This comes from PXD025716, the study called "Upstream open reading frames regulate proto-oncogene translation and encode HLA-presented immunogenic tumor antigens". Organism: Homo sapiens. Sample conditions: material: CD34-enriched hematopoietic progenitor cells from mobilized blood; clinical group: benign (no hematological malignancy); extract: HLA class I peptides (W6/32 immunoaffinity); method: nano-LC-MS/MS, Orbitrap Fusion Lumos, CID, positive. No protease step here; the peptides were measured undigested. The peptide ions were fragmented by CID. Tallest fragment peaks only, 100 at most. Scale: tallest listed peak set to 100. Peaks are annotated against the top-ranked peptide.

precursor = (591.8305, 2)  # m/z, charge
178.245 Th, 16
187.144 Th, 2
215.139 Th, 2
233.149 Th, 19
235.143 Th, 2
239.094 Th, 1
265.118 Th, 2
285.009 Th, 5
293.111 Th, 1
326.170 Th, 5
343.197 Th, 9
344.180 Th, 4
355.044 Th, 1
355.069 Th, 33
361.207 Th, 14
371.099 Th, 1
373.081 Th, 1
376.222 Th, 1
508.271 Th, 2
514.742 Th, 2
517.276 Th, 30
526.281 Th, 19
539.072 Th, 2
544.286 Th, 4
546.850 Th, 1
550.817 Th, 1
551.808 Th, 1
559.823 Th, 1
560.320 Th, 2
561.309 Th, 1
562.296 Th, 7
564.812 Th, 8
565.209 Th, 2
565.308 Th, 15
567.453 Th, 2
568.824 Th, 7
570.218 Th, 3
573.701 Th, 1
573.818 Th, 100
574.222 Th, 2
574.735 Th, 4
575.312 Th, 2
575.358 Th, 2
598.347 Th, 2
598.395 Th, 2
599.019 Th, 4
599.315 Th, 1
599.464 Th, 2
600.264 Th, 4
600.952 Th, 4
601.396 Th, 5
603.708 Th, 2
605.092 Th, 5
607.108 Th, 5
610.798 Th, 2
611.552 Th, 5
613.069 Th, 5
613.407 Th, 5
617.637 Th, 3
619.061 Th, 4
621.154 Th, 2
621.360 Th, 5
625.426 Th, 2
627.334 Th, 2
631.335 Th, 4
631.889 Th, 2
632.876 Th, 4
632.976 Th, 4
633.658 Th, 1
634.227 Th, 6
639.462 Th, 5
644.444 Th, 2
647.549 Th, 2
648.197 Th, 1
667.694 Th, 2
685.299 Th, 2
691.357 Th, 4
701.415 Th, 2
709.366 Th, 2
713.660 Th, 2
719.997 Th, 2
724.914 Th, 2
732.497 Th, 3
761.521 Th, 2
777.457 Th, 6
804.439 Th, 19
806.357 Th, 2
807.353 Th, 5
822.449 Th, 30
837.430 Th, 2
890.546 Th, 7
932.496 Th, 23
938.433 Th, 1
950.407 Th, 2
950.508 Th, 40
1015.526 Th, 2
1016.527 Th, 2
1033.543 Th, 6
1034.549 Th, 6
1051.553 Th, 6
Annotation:
233.149 → y2
361.207 → y3
621.360 → y5
777.457 → y6
890.546 → y7
293.111 → b2
562.296 → b4
709.366 → b5
822.449 → b6
950.508 → b7
1051.553 → b8
526.281 → b8^2
215.139 → y2-18
343.197 → y3-18
344.180 → y3-17
544.286 → b4-18
691.357 → b5-18
804.439 → b6-18
932.496 → b7-18
1033.543 → b8-18
517.276 → b8-18^2
265.118 → a2
1034.549 → b8-18+i
Rank 1: EYLRFLQTI
Certainty: 0.99
Modified residues: none
Monoisotopic mass: 1181.6445 Da
Mass error: +1.7 ppm
Explained intensity: 43%
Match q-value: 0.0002
Protein match: Inositol 1,4,5-trisphosphate-gated calcium channel ITPR2 (ITPR2, Q14571)
Taxon: Homo sapiens
Precursor neutral mass: 1181.646 Da